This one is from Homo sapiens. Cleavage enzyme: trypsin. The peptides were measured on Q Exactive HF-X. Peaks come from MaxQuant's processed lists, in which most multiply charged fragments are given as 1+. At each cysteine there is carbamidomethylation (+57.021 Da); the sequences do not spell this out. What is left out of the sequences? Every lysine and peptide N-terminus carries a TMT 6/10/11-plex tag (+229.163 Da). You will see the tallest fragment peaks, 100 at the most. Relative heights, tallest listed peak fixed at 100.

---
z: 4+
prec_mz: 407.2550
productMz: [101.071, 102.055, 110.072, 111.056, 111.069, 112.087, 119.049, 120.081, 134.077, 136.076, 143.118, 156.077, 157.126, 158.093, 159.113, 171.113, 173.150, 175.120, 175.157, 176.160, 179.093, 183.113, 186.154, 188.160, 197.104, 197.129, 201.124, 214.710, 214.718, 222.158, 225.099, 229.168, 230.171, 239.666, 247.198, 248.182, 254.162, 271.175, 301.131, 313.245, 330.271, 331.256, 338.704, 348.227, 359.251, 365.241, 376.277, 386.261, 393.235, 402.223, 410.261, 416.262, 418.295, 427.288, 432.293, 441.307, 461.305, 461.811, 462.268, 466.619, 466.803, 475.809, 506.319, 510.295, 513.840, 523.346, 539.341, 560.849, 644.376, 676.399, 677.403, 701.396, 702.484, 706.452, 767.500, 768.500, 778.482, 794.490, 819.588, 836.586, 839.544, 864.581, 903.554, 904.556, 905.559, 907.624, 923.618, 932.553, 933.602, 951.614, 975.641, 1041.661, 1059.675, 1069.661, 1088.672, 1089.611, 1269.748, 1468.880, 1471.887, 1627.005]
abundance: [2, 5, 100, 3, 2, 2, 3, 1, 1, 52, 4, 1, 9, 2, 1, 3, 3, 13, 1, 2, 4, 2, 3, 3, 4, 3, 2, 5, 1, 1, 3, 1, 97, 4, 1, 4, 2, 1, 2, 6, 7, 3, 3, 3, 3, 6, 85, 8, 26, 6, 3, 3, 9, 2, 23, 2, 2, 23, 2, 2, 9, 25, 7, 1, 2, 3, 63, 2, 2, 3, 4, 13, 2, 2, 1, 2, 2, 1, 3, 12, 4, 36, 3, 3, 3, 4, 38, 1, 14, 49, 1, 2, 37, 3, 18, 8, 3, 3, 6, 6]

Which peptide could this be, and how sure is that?
YIKSHYK
Confidence: 99%
Other candidates: none found

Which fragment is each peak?
immonium H (110.072), intact tag (230.171), y1 (376.277), y2 (539.341), immonium Y (136.076), b1 (393.235), b4++ (475.809), b3++ (432.293), b4-H2O++ (466.803), b2 (506.319), a1 (365.241), int(SH-CO) (197.104), b5-H2O (1069.661), y3++ (338.704), int(SH) (225.099), y1-NH3 (359.251), y3 (676.399), int(HY) (301.131), y5++ (560.849)

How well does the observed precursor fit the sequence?
Expected m/z 407.2550; deviation 0.0 ppm.

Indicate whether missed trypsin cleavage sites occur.
Missed cleavages: 1; C-terminal to K3.